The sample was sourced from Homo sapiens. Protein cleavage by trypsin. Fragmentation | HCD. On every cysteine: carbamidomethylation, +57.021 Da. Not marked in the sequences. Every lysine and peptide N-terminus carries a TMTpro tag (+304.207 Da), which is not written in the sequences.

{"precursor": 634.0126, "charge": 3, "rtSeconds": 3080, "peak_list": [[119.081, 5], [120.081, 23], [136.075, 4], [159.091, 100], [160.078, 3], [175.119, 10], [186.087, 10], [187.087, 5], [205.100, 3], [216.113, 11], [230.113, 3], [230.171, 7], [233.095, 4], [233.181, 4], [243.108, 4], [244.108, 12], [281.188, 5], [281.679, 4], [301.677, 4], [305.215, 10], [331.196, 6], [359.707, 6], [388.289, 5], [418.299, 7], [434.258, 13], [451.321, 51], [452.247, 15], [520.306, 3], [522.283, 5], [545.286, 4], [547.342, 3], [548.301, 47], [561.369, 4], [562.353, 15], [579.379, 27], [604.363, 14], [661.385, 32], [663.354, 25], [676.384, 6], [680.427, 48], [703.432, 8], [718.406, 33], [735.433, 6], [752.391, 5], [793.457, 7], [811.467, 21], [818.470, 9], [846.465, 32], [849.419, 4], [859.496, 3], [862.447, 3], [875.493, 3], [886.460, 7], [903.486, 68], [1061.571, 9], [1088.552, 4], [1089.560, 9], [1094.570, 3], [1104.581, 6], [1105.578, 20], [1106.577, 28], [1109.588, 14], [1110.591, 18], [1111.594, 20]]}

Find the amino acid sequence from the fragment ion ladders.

At charge 3+, a precursor m/z of 634.0126 gives a neutral mass of 1899.016 Da.

For the y series, read from the C-terminus and start from water plus a proton (19.018):
y1 451.321: +432.303 = K(+304.21)
y2 579.379: +128.058 = Q
y3 680.427: +101.048 = T
y4 811.467: +131.040 = M
The last y ion falls 1088.56 short of MH+, which corresponds to residues left unassigned

b series, read from the N-terminus, beginning at a proton (1.007):
b1 434.258: +433.251 = E with the terminal +304.21
b2 548.301: +114.043 = N
b3 661.385: +113.084 = L/I
b4 718.406: +57.021 = G
b5 846.465: +128.059 = Q
b6 903.486: +57.021 = G
b7 1089.560: +186.074 = W

The matched peptide reads ENLGQGWMTQK and has a calculated mass of 1899.017 Da. These steps cannot tell L from I.

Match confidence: 99%
Fragment annotation: 451.321 [y1] | 579.379 [y2] | 680.427 [y3] | 811.467 [y4] | 434.258 [b1] | 548.301 [b2] | 661.385 [b3] | 718.406 [b4] | 846.465 [b5] | 903.486 [b6] | 1089.560 [b7] | 561.369 [y2-H2O] | 562.353 [y2-NH3] | 281.679 [y2-NH3²⁺] | 793.457 [y4-H2O] | 886.460 [b6-NH3] | 520.306 [a2] | 818.470 [a5] | 875.493 [a6] | 1061.571 [a7] | 186.087 [internal GQ] | 205.100 [internal MT-CO] | 216.113 [internal GW-CO] | 230.113 [internal TQ] | 233.095 [internal MT] | 243.108 [internal GQG] | 244.108 [internal GW] | 159.091 [W immonium] | 305.215 [whole tag]